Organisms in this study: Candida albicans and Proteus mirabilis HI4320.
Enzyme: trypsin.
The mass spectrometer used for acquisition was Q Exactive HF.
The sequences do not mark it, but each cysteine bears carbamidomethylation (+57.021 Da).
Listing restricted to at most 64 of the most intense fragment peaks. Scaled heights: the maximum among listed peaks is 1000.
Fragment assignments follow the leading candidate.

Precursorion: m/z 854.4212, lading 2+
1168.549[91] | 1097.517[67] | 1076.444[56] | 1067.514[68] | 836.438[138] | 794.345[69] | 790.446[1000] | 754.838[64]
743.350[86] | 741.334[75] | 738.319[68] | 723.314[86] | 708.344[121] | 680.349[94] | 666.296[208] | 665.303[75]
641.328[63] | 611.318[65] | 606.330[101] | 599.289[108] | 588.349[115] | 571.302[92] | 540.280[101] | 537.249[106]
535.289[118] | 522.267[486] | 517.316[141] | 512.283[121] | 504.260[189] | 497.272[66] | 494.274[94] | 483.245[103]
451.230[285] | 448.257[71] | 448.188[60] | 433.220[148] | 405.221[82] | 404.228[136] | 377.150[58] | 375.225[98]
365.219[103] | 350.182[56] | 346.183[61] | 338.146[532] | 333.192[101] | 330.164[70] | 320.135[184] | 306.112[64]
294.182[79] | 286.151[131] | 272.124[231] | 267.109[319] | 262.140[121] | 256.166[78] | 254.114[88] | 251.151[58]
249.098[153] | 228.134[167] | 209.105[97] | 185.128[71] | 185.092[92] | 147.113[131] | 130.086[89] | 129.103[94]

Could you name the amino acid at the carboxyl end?
Lysine, written K.

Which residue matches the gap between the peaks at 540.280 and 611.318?
Subtraction gives 71.038, which matches the residue mass of alanine (A) (71.037).

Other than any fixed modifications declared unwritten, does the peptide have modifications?
No, there is none to report.

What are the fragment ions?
[(147.11, "y1"), (262.14, "y2"), (375.23, "y3"), (504.26, "y4"), (641.33, "y5"), (1097.52, "y9"), (1168.55, "y10"), (540.28, "b5"), (611.32, "b6"), (1067.51, "b10"), (129.10, "y1-H2O"), (130.09, "y1-NH3"), (483.25, "y8-H2O²⁺"), (185.09, "b2-H2O"), (272.12, "b3-H2O"), (522.27, "b5-H2O"), (708.34, "b7-NH3"), (512.28, "a5")]

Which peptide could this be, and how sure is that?
* TTSLHANVDQHEIDK	99%

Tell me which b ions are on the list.
b5, b6 and b10.